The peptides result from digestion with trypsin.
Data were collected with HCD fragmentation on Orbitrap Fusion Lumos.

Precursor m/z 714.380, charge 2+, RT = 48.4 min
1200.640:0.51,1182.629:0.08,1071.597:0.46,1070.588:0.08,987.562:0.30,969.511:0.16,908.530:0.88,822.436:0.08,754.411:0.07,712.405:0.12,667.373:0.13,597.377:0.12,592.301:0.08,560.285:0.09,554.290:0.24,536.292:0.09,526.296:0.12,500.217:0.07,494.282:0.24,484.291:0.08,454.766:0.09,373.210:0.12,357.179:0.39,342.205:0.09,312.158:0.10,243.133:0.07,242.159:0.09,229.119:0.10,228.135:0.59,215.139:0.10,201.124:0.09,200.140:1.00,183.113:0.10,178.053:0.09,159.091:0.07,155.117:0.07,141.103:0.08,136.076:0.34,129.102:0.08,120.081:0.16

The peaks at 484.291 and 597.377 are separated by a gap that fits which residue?
The peaks are 113.086 apart, matching leucine or isoleucine (L/I) with residue mass 113.084.

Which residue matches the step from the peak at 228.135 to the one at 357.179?
gap=129.044; residue=glutamate (E); residue mass=129.043

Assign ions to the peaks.
imm(Y) 136.076
IS-H2O internal 183.113
a2 200.140
IS internal 201.124
b2 228.135
DL internal 229.119
y2 242.159
PVD internal 312.158
b3 357.179
y8 2+ 454.766
y4 484.291
y9 2+ 536.292
PVDLE internal 554.290
y10-NH3 2+ 592.301
y5 597.377
PVDLEI internal 667.373
y6 712.405
y8 908.530
y9 1071.597
y10-H2O 1182.629
y10 1200.640

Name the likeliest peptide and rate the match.
NIEYPVDLEISK[Label:13C(6)15N(2)]
Probability: 0.99

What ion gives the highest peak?
Peak at m/z 200.140, assigned a2: the first 2 residues (NI), charge 1+, minus CO.

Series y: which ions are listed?
y2, y4, y5, y6, y8, y9 and y10.

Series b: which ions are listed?
b2 and b3.